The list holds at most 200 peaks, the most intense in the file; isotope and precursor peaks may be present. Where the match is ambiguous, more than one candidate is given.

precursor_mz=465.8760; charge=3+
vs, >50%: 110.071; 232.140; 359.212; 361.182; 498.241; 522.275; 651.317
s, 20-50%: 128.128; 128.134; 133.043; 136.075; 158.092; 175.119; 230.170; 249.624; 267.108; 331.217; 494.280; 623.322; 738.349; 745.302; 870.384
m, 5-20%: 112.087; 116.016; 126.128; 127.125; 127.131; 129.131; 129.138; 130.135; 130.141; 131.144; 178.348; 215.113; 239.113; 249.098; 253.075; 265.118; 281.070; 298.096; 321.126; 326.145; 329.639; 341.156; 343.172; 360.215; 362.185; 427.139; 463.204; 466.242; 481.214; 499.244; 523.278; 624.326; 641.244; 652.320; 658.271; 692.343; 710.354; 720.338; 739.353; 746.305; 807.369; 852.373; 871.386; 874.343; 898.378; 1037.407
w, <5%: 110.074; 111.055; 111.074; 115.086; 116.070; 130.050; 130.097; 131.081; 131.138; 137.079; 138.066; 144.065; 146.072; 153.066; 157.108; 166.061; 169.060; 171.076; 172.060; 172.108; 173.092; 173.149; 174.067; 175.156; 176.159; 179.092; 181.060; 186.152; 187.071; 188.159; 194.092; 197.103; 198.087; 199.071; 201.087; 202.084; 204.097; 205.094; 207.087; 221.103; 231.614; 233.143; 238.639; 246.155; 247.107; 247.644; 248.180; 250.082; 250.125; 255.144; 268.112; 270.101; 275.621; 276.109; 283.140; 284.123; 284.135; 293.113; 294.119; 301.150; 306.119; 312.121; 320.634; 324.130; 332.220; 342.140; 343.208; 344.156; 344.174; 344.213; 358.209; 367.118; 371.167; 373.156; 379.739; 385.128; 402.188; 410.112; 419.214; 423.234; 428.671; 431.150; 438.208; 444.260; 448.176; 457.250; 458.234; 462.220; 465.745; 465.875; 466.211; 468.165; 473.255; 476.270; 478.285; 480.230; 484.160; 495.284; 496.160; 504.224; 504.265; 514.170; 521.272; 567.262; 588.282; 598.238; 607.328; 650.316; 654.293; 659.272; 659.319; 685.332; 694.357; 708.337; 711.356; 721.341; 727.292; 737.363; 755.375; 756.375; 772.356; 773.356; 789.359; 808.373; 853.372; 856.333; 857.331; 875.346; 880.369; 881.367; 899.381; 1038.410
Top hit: [+229.1629]-EYESC[+57.0215]HEGR [99%]
Monoisotopic mass: 1394.6088 Da | Share of listed intensity explained: 84% | Bond coverage: 8 of 8 | From protein: TNF receptor-associated factor 2 (TRAF2, Q12933) | Organism: Homo sapiens
Interpreted peaks: 359.212 is b1; 110.071 is Imm-H; 522.275 is b2; 651.317 is b3; 361.182 is y3; 232.140 is y2; 498.241 is y4; 175.119 is y1; 136.075 is Imm-Y; 133.043 is Imm-C(cam); 249.624 is y4²⁺; 623.322 is a3; 494.280 is a2; 738.349 is b4; 230.170 is tag ion; 331.217 is a1; 158.092 is y1-NH3; 870.384 is a5; 128.128 is tag reporter; 745.302 is y6; 128.134 is tag reporter; 267.108 is internal-HE; 658.271 is y5; 720.338 is b4-H2O; 127.131 is tag reporter; 130.141 is tag reporter; 130.135 is tag reporter; 343.172 is y3-H2O; 710.354 is a4; 126.128 is tag reporter; 652.320 is b3 13C; 298.096 is internal-C[+57.0215]H; 131.144 is tag reporter; 523.278 is b2 13C; 129.131 is tag reporter; 215.113 is y2-NH3; 129.138 is tag reporter; 898.378 is b5; 360.215 is b1 13C; 481.214 is y4-NH3; 499.244 is y4 13C; 239.113 is internal-HE-CO; 127.125 is tag reporter; 265.118 is internal-YE-CO; 249.098 is internal-HE-H2O; 874.343 is y7; 362.185 is y3 13C; 871.386 is a5 13C; 1037.407 is y8; 112.087 is Imm-R-NH3; 329.639 is y5²⁺; 739.353 is b4 13C; 427.139 is internal-C[+57.0215]HE; 321.126 is y5-NH3²⁺; 641.244 is y5-NH3; 624.326 is a3 13C; 746.305 is y6 13C; 306.119 is internal-HEG-H2O; 131.138 is tag reporter; 495.284 is a2 13C; 344.156 is y3-NH3; 385.128 is internal-SC[+57.0215]H; 856.333 is y7-H2O; 880.369 is b5-H2O; 659.272 is y5 13C; 250.125 is y4²⁺ 13C; 514.170 is internal-ESC[+57.0215]H; 721.341 is b4-H2O 13C; 711.356 is a4 13C; 727.292 is y6-H2O; 233.143 is y2 13C; 293.113 is internal-YE; 373.156 is y6²⁺; 899.381 is b5 13C; 428.671 is y7-H2O²⁺; 270.101 is internal-C[+57.0215]H-CO; 465.875 is parent³⁺; 111.074 is Imm-H 13C; 169.060 is internal-EG-H2O; 480.230 is y4-H2O; 137.079 is Imm-Y 13C; 157.108 is y1-H2O; 367.118 is internal-SC[+57.0215]H-H2O; 875.346 is y7 13C; 1038.410 is y8 13C; 504.265 is b2-H2O; 320.634 is y5-H2O²⁺; 857.331 is y7-H2O 13C; 466.211 is parent³⁺ 13C; 484.160 is internal-C[+57.0215]HEG; 268.112 is internal-HE 13C; 332.220 is a1 13C; 881.367 is b5-H2O 13C; 324.130 is internal-HEG; 187.071 is internal-EG; 344.174 is y3-H2O 13C

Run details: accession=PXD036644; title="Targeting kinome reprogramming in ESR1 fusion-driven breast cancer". Organisms in this study: Homo sapiens and Mus musculus. The sample: material: patient-derived xenograft tumor; clinical group: ER-positive breast cancer; fraction: 04. Enzyme used for proteolysis: trypsin. Fragmentation: HCD; instrument: LTQ Orbitrap.